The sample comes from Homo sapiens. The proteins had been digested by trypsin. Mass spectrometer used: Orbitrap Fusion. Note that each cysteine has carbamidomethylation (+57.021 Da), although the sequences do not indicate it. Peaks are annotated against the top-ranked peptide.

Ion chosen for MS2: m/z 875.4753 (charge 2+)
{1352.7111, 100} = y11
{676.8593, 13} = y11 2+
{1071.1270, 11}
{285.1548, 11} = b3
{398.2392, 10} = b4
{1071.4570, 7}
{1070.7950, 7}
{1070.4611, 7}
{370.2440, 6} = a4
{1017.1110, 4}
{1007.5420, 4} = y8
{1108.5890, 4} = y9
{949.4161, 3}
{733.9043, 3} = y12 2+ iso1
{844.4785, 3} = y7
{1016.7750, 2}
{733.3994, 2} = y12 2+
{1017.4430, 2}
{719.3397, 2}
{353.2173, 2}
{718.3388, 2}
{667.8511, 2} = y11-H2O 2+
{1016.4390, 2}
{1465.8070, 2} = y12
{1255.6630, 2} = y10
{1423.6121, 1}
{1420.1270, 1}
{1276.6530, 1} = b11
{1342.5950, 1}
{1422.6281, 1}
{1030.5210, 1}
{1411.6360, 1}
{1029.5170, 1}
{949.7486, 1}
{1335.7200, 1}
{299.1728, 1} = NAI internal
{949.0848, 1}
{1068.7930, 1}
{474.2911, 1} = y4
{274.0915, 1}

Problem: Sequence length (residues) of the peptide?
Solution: Peptide length = 15 residues.

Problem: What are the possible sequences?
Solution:
1) VNAIPFTYEQLDVLK, probability 99%

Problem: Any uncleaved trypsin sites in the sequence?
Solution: No missed cleavages.